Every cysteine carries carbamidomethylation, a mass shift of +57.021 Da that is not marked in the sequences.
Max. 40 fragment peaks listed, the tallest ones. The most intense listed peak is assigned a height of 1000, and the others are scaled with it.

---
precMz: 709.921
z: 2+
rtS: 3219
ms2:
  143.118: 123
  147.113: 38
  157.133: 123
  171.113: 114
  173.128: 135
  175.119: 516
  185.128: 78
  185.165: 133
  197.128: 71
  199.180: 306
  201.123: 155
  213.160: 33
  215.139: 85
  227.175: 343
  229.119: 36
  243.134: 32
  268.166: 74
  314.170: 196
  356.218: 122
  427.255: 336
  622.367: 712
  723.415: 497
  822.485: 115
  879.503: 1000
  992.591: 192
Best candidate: ILEAIGVTPPPGVR
Conf.: 0.99
Other contenders: n/a
PTMs: none; Calculated monoisotopic mass: 1417.8293 Da; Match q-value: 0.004; Neutral mass: 1417.827 Da
Interpreted peaks: 879.503 = y9, 622.367 = y6, 175.119 = y1, 723.415 = y7, 227.175 = b2, 427.255 = b4, 199.180 = a2, 314.170 = internal-LEA, 992.591 = y10, 201.123 = internal-VT, 173.128 = internal-VT-CO, 143.118 = internal-IG-CO, 157.133 = internal-AI-CO, 356.218 = b3, 822.485 = y8, 171.113 = internal-IG, 215.139 = internal-LE-CO, 185.128 = internal-AI, 243.134 = internal-LE

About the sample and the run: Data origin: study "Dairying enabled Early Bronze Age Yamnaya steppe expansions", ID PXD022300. Recorded for this sample: organism: Homo sapiens; material: dental calculus (ancient). The proteins had been digested by trypsin. Acquisition instrument: Q Exactive HF.